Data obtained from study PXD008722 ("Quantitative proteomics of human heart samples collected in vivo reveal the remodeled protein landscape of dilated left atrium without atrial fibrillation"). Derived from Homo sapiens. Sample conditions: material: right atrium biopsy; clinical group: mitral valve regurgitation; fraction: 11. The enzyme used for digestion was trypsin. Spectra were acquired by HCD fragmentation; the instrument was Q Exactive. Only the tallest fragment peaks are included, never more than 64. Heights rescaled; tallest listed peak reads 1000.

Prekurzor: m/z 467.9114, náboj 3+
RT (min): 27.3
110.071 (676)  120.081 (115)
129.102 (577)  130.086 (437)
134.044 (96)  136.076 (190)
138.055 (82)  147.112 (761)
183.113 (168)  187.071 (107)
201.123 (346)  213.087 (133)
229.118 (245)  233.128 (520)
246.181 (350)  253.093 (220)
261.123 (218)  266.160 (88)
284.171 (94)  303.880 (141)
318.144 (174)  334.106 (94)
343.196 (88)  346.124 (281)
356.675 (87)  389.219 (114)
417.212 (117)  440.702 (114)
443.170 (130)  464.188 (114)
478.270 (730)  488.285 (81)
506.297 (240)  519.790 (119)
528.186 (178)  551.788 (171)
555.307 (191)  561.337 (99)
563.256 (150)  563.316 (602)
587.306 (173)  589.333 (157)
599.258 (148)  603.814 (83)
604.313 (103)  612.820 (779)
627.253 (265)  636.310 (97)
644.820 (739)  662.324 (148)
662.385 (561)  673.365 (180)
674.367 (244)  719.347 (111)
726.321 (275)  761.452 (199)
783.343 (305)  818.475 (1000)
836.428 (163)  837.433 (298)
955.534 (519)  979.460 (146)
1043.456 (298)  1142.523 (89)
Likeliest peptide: IDAM[Oxidation]HGVVGPYVK
Confidence: 99%
Modifications: oxidation on M4
Explained intensity: 67%
Cleavages seen: 11 of 12
Taxon: Homo sapiens
Residues the ladder does not order: P10-Y11
Fragment matches:
mz,ion
147.112,y(1)
246.181,y(2)
506.297,y(4)
563.316,y(5)
662.385,y(6)
761.452,y(7)
818.475,y(8)
955.534,y(9)
478.270,y(9)++
551.788,y(10)++
587.306,y(11)++
644.820,y(12)++
229.118,b(2)
129.102,y(1)-H2O
130.086,y(1)-NH3
488.285,y(4)-H2O
519.790,y(10)-CH4SO++
555.307,y(11)-CH4SO++
612.820,y(12)-CH4SO++
636.310,y(12)-NH3++
201.123,a(2)
187.071,DA internal
233.128,PY-CO internal
261.123,PY internal
318.144,GPY internal
334.106,DAM[Oxidation] internal
417.212,VGPY internal
110.071,imm. H
136.076,imm. Y